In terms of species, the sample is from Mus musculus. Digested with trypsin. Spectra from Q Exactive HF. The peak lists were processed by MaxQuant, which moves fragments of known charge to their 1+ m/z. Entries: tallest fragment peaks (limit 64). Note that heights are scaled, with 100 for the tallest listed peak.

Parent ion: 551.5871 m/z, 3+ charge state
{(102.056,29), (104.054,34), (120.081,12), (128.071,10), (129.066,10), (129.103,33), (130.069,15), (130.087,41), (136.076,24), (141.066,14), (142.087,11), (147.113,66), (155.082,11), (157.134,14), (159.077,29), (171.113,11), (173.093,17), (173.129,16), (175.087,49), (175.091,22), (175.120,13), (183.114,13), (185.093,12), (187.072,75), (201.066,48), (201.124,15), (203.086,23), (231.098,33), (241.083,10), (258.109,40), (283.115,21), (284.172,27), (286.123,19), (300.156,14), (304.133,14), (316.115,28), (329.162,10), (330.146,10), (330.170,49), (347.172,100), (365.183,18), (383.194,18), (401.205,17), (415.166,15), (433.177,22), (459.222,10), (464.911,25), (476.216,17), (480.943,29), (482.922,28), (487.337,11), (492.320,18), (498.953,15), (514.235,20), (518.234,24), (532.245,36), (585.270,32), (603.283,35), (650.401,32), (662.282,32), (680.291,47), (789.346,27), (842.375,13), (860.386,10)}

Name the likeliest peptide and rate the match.
MATEVAADALGEEW(+31.99)K (90%)

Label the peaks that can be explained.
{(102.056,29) imm. E, (104.054,34) imm. M, (120.081,12) ?, (128.071,10) ?, (129.066,10) ?, (129.103,33) y1-H2O, (130.069,15) ?, (130.087,41) y1-NH3, (136.076,24) ?, (141.066,14) ?, (142.087,11) ?, (147.113,66) y1, (155.082,11) ?, (157.134,14) ?, (159.077,29) ?, (171.113,11) ?, (173.093,17) ?, (173.129,16) ?, (175.087,49) ?, (175.091,22) a2, (175.120,13) ?, (183.114,13) ?, (185.093,12) ?, (187.072,75) ?, (201.066,48) ?, (201.124,15) ?, (203.086,23) b2, (231.098,33) ?, (241.083,10) ?, (258.109,40) int(AAD), (283.115,21) ?, (284.172,27) ?, (286.123,19) b3-H2O, (300.156,14) int(EVA), (304.133,14) b3, (316.115,28) int(GEE), (329.162,10) ?, (330.146,10) ?, (330.170,49) ?, (347.172,100) y2-H2O, (365.183,18) y2, (383.194,18) ?, (401.205,17) int(ATEV), (415.166,15) b4-H2O, (433.177,22) b4, (459.222,10) ?, (464.911,25) ?, (476.216,17) y3-H2O, (480.943,29) ?, (482.922,28) ?, (487.337,11) ?, (492.320,18) ?, (498.953,15) ?, (514.235,20) b5-H2O, (518.234,24) ?, (532.245,36) b5, (585.270,32) b6-H2O, (603.283,35) b6, (650.401,32) ?, (662.282,32) y5-H2O, (680.291,47) y5, (789.346,27) b8, (842.375,13) b9-H2O, (860.386,10) b9}

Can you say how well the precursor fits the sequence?
From the calculated m/z, 551.5873, an error of -0.3 ppm follows.

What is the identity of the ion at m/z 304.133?
m/z 304.133 is labelled b3, which refers to the first 3 residues (MAT), charge 1+.

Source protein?
Small ribosomal subunit protein eS6 (Rps6, P62754), residues 32 to 46.

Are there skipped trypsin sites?
Missed cleavages: none.